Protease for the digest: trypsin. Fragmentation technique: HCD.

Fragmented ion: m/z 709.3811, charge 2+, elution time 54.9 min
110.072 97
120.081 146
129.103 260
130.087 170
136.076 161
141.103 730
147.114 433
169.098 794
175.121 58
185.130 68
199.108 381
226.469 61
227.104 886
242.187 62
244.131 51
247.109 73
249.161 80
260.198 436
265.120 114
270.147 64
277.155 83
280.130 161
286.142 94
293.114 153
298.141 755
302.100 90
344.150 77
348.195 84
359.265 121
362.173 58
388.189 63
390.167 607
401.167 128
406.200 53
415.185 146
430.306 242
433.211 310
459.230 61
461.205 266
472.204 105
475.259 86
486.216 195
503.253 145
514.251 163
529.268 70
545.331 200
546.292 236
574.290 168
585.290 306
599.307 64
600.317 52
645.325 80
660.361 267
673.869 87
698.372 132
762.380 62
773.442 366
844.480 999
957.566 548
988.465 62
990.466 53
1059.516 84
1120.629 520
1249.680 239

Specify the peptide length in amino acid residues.
Peptide length = 13 residues.

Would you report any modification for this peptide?
None.

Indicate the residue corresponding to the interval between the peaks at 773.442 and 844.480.
For a gap of 71.038, the match is alanine (A), with residue mass 71.037.

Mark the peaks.
y_1-H2O 129.103, y_1-NH3 130.087, Imm-Y 136.076, a_2 141.103, y_1 147.114, b_2 169.098, internal LA 185.130, internal PE-CO 199.108, internal PE 227.104, y_2-H2O 242.187, internal YL-CO 249.161, y_2 260.198, internal EY-CO 265.120, a_3 270.147, internal YL 277.155, b_3-H2O 280.130, internal DAV 286.142, internal EY 293.114, b_3 298.141, internal DDA 302.100, internal LDD 344.150, internal YLA 348.195, y_3 359.265, internal EYL-H2O 388.189, internal PEY 390.167, internal DDAV 401.167, internal EYL 406.200, internal ALDD 415.185, y_4 430.306, a_4 433.211, b_4 461.205, internal PEYL 503.253, y_5 545.331, a_5 546.292, b_5 574.290, b_6 645.325, y_6 660.361, y_12++ 673.869, y_7 773.442, y_8 844.480, y_9 957.566, b_9 988.465, y_10 1120.629, y_11 1249.680

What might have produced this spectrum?
APEYLALDDAVIK (confidence 99%)

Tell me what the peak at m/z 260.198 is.
The ion observed at m/z 260.198 is y_2. It represents the last 2 residues (IK), charge 1+.